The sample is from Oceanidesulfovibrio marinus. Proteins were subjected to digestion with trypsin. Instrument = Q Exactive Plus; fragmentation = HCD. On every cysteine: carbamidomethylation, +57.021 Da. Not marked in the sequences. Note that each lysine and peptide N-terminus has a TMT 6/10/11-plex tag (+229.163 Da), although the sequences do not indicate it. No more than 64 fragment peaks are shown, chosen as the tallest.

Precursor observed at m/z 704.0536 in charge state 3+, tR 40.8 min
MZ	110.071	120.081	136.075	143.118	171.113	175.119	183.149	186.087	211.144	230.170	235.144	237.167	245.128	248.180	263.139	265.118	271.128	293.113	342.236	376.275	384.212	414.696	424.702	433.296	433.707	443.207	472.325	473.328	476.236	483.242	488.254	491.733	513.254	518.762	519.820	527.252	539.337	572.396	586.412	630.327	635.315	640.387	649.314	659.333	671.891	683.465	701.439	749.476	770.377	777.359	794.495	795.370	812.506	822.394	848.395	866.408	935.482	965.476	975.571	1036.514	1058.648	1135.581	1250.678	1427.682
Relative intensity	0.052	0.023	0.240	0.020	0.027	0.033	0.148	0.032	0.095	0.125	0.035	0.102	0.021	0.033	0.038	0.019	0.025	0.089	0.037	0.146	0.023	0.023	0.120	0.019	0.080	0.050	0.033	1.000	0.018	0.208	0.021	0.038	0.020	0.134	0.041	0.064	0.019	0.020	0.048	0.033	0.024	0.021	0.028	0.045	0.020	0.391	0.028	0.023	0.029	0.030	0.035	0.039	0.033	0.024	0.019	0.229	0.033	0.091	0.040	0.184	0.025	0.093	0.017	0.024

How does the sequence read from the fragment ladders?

Precursor at m/z 704.0536 and 3+, hence neutral mass 2109.139 Da.

y ladder as read from the C-terminus, with water plus a proton (19.018) as the base:
y1 376.275: +357.257 = K(+229.16)
y2 473.328: +97.053 = P
y3 586.412: +113.084 = L/I
y4 683.465: +97.053 = P
y5 812.506: +129.041 = E
y6 975.571: +163.065 = Y
From the final y ion to the full peptide (MH+): 1134.58 = residues not identified by this step

b ladder as read from the N-terminus, with a proton (1.007) as the base:
b2 488.254: +487.247 = perhaps E + E, after taking off the terminal +229.16
b ion 795.370: +307.116 = a gap that could be C(+57.02) + F
b ion 866.408: +71.038 = A
b ion 965.476: +99.068 = V
b ion 1036.514: +71.038 = A
b ion 1135.581: +99.067 = V
b ion 1427.682: +292.101 = a gap that could be E + Y

These singly charged ions give only part of the sequence: [487.247][307.116]AVAVYEPLPK. L stands for leucine or isoleucine, which have the same mass.

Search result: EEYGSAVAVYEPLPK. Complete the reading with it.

[TMT6plex]-EE accounts for the 487.247 gap (calc. 487.248).
YGS accounts for the 307.116 gap (calc. 307.117).
Whole peptide: calculated 2109.140 Da, measured 2109.139.

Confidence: very strong
Assigned peaks: immonium Y 136.075, AV-28 internal 143.118, AV internal 171.113, PL-28 internal 183.149, PL internal 211.144, whole tag 230.170, VY-28 internal 235.144, y2^2+ 237.167, VY internal 263.139, EY-28 internal 265.118, EY internal 293.113, y4^2+ 342.236, y1 376.275, y2 473.328, b2 488.254, y3 586.412, y4 683.465, b5-18 777.359, y5-18 794.495, b5 795.370, y5 812.506, b6-18 848.395, b6 866.408, b7 965.476, y6 975.571, b8 1036.514, b9 1135.581, b11 1427.682